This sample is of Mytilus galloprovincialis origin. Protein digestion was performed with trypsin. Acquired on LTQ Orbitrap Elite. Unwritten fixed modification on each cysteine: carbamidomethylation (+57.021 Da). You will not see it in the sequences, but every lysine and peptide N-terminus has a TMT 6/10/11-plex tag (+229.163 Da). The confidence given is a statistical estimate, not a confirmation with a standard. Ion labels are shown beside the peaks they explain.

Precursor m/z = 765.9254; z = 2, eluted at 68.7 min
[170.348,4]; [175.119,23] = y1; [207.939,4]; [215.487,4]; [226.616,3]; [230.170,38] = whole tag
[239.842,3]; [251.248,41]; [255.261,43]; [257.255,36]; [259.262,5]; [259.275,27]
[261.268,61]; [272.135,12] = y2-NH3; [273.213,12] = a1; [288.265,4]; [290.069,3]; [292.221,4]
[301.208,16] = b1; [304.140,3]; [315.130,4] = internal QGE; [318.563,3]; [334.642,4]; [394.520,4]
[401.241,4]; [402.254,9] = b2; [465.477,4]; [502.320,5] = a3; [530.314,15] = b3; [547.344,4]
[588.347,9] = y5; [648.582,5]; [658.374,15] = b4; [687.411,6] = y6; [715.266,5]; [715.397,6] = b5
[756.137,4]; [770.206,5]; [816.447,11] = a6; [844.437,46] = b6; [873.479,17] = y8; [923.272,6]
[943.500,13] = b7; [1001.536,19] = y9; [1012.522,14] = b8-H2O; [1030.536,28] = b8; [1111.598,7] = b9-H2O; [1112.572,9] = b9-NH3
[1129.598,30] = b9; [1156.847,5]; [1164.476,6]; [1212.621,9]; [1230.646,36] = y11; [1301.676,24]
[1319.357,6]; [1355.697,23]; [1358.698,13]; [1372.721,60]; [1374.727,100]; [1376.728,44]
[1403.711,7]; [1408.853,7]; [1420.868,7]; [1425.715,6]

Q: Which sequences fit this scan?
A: {"ATQQGEVSVINR": 0.99}

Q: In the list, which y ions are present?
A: y1, y5, y6, y8, y9 and y11.

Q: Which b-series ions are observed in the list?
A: b1, b2, b3, b4, b5, b6, b7, b8 and b9.

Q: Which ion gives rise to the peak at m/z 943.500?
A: The ion at m/z 943.500 is b7, corresponding to the first 7 residues (ATQQGEV), charge 1+.